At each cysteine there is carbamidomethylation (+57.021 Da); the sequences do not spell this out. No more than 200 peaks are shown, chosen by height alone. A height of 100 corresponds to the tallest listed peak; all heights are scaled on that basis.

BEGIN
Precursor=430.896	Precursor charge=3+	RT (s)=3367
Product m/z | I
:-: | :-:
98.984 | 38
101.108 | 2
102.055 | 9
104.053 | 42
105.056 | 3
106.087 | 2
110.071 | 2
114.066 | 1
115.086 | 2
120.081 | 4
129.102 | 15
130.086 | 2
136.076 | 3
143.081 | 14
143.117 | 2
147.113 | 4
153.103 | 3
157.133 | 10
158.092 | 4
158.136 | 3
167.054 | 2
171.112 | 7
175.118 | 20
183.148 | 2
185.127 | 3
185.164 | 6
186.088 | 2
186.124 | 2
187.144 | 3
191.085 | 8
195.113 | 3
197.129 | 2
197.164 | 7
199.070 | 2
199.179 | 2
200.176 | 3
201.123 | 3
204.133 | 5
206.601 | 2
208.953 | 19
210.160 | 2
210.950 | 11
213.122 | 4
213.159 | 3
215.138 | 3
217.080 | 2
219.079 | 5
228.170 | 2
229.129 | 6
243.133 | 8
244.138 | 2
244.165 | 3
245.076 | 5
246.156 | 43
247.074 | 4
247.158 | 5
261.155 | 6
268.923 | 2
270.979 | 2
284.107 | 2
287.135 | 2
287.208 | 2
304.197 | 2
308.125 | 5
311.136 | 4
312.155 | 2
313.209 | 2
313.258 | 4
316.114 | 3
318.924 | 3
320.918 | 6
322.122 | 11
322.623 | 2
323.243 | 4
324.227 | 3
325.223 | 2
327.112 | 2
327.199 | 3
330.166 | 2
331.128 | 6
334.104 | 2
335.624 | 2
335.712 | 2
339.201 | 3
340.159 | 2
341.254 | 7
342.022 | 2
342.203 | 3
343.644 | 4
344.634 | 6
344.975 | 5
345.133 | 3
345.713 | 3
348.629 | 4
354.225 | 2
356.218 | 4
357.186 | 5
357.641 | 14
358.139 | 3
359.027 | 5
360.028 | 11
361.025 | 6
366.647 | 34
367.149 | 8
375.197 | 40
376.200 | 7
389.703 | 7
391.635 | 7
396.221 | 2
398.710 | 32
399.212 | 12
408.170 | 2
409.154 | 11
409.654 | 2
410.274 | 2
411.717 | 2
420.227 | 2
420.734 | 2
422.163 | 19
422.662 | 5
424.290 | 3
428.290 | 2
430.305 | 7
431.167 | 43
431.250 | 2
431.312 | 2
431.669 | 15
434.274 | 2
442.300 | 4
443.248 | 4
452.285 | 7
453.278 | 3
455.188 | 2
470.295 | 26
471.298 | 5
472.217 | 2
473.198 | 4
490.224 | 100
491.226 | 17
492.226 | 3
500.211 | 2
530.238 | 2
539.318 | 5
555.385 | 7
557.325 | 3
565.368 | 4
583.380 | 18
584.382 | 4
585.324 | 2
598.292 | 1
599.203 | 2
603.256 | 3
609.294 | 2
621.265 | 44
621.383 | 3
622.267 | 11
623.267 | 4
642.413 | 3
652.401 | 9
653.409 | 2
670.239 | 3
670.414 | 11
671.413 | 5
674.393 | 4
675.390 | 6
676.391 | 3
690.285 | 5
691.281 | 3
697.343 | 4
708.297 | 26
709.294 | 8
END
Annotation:
175.118	y1
246.156	y2
375.197	y3
490.224	y4
621.265	y5
311.136	y5^2
708.297	y6
228.170	b2
341.254	b3
470.295	b4
583.380	b5
670.414	b6
335.712	b6^2
158.092	y1-17
229.129	y2-17
357.186	y3-18
472.217	y4-18
473.198	y4-17
603.256	y5-18
690.285	y6-18
210.160	b2-18
323.243	b3-18
324.227	b3-17
452.285	b4-18
565.368	b5-18
652.401	b6-18
327.199	b6-17^2
101.108	a1
200.176	a2
313.258	a3
442.300	a4
555.385	a5
642.413	a6
185.164	VI-28 internal
191.085	SM-28 internal
201.123	LS internal
213.159	VI internal
215.138	IE-28 internal
217.080	DE-28 internal
219.079	SM internal
243.133	IE internal
245.076	DE internal
247.074	MD internal
312.155	ELS-18 internal
316.114	DEA internal
330.166	ELS internal
334.104	SMD internal
342.203	VIE internal
356.218	IEL internal
443.248	IELS internal
102.055	E immonium
104.053	M immonium
105.056	M immonium M+1
244.138	IE internal M+1
247.158	y2 M+1
376.200	y3 M+1
471.298	b4 M+1
491.226	y4 M+1
492.226	y4 M+2
584.382	b5 M+1
622.267	y5 M+1
623.267	y5 M+2
653.409	b6-18 M+1
671.413	b6 M+1
709.294	y6 M+1
Interpretation: KVIELSMDEAR, probability 99%
Calculated mass: 1289.6649 Da
Backbone bonds with an ion: 9 of 10
Taxon: Bacillus atrophaeus
Residues the ladder does not order: K1-V2

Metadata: The sample was taken from Bacillus atrophaeus ATCC 9372. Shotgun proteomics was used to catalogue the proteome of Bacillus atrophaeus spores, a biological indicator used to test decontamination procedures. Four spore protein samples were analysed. Experimental condition: strain: ATCC 9372; material: spores; extract: SDS-PAGE single band, trypsin digest. For digestion, trypsin was used. The mass spectrometer used for acquisition was Q Exactive HF.